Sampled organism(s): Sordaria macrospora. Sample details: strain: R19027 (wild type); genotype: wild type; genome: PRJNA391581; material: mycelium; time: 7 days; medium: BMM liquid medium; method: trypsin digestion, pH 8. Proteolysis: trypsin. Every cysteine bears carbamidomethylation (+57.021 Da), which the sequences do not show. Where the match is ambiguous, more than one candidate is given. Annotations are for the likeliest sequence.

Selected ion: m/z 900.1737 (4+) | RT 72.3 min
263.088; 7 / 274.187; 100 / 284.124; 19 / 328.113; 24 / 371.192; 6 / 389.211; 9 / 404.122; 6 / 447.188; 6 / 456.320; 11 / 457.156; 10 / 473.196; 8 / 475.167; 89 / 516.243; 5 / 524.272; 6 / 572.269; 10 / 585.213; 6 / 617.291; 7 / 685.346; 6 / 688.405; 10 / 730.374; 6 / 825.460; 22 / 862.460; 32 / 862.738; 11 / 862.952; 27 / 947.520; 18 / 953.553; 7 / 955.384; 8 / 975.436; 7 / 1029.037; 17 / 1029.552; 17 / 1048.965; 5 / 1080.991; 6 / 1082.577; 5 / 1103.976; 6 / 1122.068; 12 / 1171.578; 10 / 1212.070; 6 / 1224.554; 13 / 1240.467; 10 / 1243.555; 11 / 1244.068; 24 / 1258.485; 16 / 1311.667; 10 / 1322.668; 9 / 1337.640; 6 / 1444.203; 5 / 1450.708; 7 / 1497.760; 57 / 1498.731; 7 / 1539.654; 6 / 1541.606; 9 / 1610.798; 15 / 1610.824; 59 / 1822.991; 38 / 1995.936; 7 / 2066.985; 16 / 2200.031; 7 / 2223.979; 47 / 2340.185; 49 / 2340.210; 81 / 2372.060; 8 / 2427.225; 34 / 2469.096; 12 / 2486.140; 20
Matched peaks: y_2 274.187; y_6 688.405; y_7 825.460; y_8 953.553; y_9 1082.577; y_11 1311.667; y_12 1497.760; y_13 1610.824; y_14^2 862.460; y_15 1822.991; y_16^2 947.520; y_17^2 1029.037; y_19^2 1122.068; y_20 2340.210; y_21 2427.225; b_4 389.211; b_9 955.384; b_12 1258.485; b_15 1541.606; b_4-H2O 371.192; b_12-H2O 1240.467; internal PGE 284.124; internal CGGE 404.122; internal PGEY 447.188; internal PGEYAV 617.291
Rank 1: LSSTYCGGETDSPGEYAVLLWNDEKHTVVDVR
Confidence in the match: almost certain, 99%
Mods: only the fixed ones | Formula: C156H237N41O55S | Precursor error: -2.0 ppm | Bonds covered: 17 of 31 | Source protein: E3 ubiquitin-protein ligase (SMACR_02955, A0A8S8ZUU7) | Neutral mass: 3596.666 Da